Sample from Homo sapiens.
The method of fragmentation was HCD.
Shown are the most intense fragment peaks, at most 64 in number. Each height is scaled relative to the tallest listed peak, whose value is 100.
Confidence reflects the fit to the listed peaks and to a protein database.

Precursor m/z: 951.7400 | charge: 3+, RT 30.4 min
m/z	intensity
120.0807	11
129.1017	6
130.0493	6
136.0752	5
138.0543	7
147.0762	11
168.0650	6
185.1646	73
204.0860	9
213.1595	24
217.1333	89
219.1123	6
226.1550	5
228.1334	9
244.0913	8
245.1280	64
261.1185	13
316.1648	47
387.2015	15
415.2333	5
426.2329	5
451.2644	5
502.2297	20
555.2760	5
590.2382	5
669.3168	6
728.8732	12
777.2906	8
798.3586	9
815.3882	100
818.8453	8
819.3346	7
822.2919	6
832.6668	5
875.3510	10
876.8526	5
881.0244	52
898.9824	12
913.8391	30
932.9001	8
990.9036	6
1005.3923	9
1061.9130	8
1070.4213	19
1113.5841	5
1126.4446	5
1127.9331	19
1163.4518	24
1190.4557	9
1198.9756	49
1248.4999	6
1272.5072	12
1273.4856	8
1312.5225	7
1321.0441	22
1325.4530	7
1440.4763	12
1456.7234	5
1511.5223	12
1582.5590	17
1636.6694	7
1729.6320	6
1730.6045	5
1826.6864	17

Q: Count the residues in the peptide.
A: A total of 24 residues.

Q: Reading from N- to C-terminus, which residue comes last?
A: Q, that is, glutamine.

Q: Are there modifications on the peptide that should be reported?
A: Yes, the peptide carries carbamidomethylation on C8, carbamidomethylation on C13 and carbamidomethylation on C15.

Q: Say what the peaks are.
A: [(120.0807, "immonium F"), (130.0493, "y1-NH3"), (147.0762, "y1"), (185.1646, "a2"), (213.1595, "b2"), (217.1333, "internal PF-CO"), (219.1123, "internal FA"), (226.1550, "internal PK"), (244.0913, "y2-NH3"), (245.1280, "internal PF"), (261.1185, "y2"), (316.1648, "internal PFA"), (387.2015, "internal PFAA"), (426.2329, "internal PKAE"), (502.2297, "internal PFAAD"), (555.2760, "internal PKAEE"), (590.2382, "y5"), (669.3168, "internal PKAEEN"), (798.3586, "y7-NH3"), (815.3882, "y7"), (818.8453, "y13 2+"), (881.0244, "y22 3+"), (932.9001, "y15 2+"), (1061.9130, "y17-NH3 2+"), (1070.4213, "y17 2+"), (1127.9331, "y18 2+"), (1163.4518, "y19 2+"), (1190.4557, "y20-NH3 2+"), (1198.9756, "y20 2+"), (1272.5072, "y21 2+"), (1312.5225, "y22-NH3 2+"), (1321.0441, "y22 2+"), (1636.6694, "y13")]

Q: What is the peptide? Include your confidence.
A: VIPFAADC[Carbamidomethyl]DLDEC[Carbamidomethyl]TC[Carbamidomethyl]RDPKAEENQ (0.99)